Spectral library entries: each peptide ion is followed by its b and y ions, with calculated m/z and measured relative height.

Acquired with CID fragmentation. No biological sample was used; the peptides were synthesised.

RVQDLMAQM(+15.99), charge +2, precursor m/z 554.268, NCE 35
166.053	32 = y1
250.135	1 = b4^2
256.177	3 = b2
294.112	40 = y2
365.149	100 = y3
372.197	2 = b6^2
384.235	18 = b3
407.716	10 = b7^2
471.745	11 = b8^2
496.189	78 = y4
499.262	12 = b4

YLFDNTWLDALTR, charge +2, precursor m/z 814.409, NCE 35
276.167	16 = y2
277.155	21 = b2
389.251	19 = y3
424.223	9 = b3
437.743	1 = y7^2
460.288	36 = y4
488.267	1 = y8^2
539.250	19 = b4
545.288	2 = y9^2
575.315	82 = y5
602.801	1 = y10^2
653.293	12 = b5
676.336	70 = y11^2
688.399	94 = y6
732.878	9 = y12^2
754.341	19 = b6
874.478	100 = y7
940.420	9 = b7
975.526	49 = y8
1053.504	15 = b8
1089.569	47 = y9
1168.531	17 = b9
1204.596	65 = y10
1239.568	10 = b10
1351.664	79 = y11
1352.652	40 = b11
1453.700	5 = b12
1464.748	1 = y12

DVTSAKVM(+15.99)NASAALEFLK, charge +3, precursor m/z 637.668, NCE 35
215.103	5 = b2
260.197	1 = y2
316.150	3 = b3
325.200	1 = y5^2
351.195	1 = b7^2
360.718	1 = y6^2
396.237	1 = y7^2
403.182	1 = b4
407.265	2 = y3
424.713	2 = b8^2
439.753	2 = y8^2
474.219	1 = b5
475.271	2 = y9^2
481.734	3 = b9^2
517.253	21 = b10^2
532.293	1 = y10^2
536.308	5 = y4
560.769	12 = b11^2
596.287	4 = b12^2
602.314	2 = b6
605.810	2 = y11^2
631.806	1 = b13^2
649.392	8 = y5
655.345	1 = y12^2
688.348	5 = b14^2
701.383	2 = b7
719.392	3 = y13^2
720.429	15 = y6
752.869	2 = b15^2
754.911	9 = y14^2
791.466	10 = y7
798.427	19 = y15^2
826.403	3 = b16^2
848.951	100 = y16^2
878.498	26 = y8
882.945	5 = b17^2
898.485	1 = y17^2
949.535	1 = y9
962.461	1 = b9
1033.498	1 = b10
1063.578	1 = y10
1120.530	1 = b11
1191.567	1 = b12
1262.604	1 = b13
1375.689	1 = b14

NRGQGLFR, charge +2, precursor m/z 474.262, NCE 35
175.119	33 = y1
257.130	2 = b5^2
271.151	11 = b2
313.672	1 = b6^2
322.187	6 = y2
328.173	5 = b3
339.190	7 = y6^2
387.206	4 = b7^2
417.241	6 = y7^2
435.271	8 = y3
456.231	100 = b4
492.293	17 = y4
513.253	6 = b5
620.352	5 = y5
626.337	28 = b6
677.373	43 = y6
773.405	30 = b7
833.474	1 = y7

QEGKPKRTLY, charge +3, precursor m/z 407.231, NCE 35
182.081	8 = y1
222.116	1 = b4^2
258.108	8 = b2
295.165	2 = y2
315.130	7 = b3
334.690	1 = b6^2
389.235	48 = y6^2
396.213	19 = y3
412.741	3 = b7^2
453.282	1 = y7^2
463.264	1 = b8^2
481.793	100 = y8^2
540.278	1 = b5
546.314	18 = y9^2
552.314	3 = y4
668.373	1 = b6
680.409	1 = y5
777.462	1 = y6